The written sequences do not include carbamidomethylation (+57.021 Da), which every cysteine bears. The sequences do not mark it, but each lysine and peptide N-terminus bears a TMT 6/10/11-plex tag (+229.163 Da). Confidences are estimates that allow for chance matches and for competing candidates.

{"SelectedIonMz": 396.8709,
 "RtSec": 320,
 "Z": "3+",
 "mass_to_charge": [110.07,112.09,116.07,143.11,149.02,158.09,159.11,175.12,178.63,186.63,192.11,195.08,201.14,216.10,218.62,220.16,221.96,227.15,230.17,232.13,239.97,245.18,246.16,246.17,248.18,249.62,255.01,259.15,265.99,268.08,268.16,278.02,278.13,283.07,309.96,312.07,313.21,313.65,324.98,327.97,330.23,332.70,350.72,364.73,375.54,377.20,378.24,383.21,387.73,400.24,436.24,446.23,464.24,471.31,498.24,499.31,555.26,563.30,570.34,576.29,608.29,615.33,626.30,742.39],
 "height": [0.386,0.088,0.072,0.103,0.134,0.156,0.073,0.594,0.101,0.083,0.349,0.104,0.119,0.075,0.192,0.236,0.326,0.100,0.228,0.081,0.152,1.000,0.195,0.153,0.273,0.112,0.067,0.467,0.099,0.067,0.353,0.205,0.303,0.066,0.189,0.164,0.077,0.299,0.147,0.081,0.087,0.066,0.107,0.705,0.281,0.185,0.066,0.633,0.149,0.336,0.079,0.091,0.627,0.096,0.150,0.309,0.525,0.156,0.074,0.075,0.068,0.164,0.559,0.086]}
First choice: M[Oxidation]SVAGDHAR
P(correct): 0.99
Runners-up: none
Molecular formula: C45[13C]4H82N15[15N]O16S | Calculated monoisotopic mass: 1187.5920 Da | Mass error: -0.9 ppm | Intensity explained: 50% | Bond coverage: 8 of 8 | Observed mass: 1187.591 Da | Order not shown by the fragments: none
Peak assignments: 383.21 is y3, 464.24 is b2, 175.12 is y1, 626.30 is y6, 555.26 is y5, 110.07 is Imm-H, 192.11 is y3 2+, 400.24 is b2-CH4SO, 499.31 is b3-CH4SO, 278.13 is y5 2+, 313.65 is y6 2+, 375.54 is precursor-CH4SO 3+, 230.17 is cleaved tag, 246.16 is y2, 377.20 is b1, 158.09 is y1-NH3, 563.30 is b3, 498.24 is y4, 249.62 is y4 2+, 446.23 is b2-H2O, 112.09 is Imm-R-NH3, 742.39 is b6-CH4SO, 436.24 is a2, 570.34 is b4-CH4SO, 608.29 is y6-H2O

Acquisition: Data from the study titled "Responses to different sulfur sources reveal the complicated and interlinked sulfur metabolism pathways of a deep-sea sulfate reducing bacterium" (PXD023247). The biological source of the sample is Oceanidesulfovibrio marinus. Digest: trypsin. MS2 spectra: HCD, acquired on Q Exactive Plus.